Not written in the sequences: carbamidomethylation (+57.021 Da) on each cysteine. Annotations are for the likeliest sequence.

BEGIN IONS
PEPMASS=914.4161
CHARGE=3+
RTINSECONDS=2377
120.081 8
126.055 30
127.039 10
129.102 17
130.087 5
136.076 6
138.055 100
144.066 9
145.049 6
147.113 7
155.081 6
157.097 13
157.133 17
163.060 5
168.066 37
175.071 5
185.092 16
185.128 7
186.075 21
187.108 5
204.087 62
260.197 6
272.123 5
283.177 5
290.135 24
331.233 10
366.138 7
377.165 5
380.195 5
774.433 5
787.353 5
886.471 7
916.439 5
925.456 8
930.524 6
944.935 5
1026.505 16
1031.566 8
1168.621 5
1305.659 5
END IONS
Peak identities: no assignments
ID: no reliable match
Observed mass: 2740.226 Da

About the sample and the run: Sample details: material: conidial surface peptides (trypsin shaving); medium: potato dextrose agar. Proteolysis: trypsin. Spectra from Q Exactive HF.